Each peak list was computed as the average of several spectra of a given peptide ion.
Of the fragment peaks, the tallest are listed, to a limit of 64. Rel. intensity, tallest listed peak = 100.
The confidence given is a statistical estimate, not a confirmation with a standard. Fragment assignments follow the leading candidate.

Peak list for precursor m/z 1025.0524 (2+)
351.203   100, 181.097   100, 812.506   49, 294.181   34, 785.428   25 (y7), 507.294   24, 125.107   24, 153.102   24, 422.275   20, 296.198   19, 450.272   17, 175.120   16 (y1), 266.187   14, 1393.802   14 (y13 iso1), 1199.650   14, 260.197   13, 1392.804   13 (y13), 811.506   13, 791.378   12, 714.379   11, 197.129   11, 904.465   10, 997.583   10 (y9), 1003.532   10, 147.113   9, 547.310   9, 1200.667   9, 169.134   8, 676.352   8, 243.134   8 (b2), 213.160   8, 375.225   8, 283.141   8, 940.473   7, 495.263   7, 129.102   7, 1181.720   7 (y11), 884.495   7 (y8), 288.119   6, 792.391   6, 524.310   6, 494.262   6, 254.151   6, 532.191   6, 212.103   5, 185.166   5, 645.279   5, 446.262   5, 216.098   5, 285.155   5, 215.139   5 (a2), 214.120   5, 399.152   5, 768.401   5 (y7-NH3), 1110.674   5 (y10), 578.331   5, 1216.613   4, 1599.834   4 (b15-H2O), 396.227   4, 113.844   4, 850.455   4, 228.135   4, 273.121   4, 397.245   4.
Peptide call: LEEGLN[Deamidated]PNAILVPQQGVTR
Conf.: possible
Lower-ranked matches: LEEGLNPN[Deamidated]AILVPQQGVTR [possible]
Localization is not certain.
Source protein: Multidrug efflux pump subunit AcrA (acrA, P0AE06)
Organism: Escherichia coli

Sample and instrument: The sample under study is from Escherichia coli. Fragmentation: HCD.